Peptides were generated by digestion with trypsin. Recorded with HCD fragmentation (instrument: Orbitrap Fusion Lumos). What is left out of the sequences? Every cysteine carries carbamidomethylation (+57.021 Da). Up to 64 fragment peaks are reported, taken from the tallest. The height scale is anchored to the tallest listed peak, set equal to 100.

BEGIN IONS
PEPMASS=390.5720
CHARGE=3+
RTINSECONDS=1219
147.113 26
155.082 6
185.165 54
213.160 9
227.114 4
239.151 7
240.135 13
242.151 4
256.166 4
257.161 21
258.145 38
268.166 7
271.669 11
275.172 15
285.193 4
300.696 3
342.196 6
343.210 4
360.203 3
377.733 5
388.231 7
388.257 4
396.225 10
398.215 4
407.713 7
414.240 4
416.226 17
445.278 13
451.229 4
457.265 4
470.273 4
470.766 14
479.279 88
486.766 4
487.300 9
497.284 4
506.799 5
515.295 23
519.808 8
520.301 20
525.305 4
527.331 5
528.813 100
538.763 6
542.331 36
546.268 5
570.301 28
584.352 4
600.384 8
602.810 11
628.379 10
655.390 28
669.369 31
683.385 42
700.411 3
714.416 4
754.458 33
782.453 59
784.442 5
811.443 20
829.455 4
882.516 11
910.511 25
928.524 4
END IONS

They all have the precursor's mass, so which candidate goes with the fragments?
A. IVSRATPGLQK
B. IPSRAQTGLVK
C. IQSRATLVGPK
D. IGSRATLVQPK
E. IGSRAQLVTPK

Which one? A, IVSRATPGLQK. b and y ions matched in the spectrum: 13 for A, 4 for B, 4 for C, 5 for D and 5 for E.

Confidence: 0.99
Ions assigned: 147.11 y1 | 155.08 int. PG | 185.17 a2 | 213.16 b2 | 242.15 int. LQ | 257.16 y2-18 | 258.15 y2-17 | 268.17 int. PGL | 271.67 y5^2+ | 275.17 y2 | 343.21 int. VSR | 388.26 y3 | 396.23 int. PGLQ | 416.23 int. SRAT | 445.28 y4 | 470.27 y9-18^2+ | 470.77 y9-17^2+ | 479.28 y9^2+ | 519.81 y10-18^2+ | 520.30 y10-17^2+ | 525.31 y5-17 | 527.33 b5 | 528.81 y10^2+ | 542.33 y5 | 600.38 a6 | 628.38 b6 | 714.42 y7 | 754.46 a8 | 782.45 b8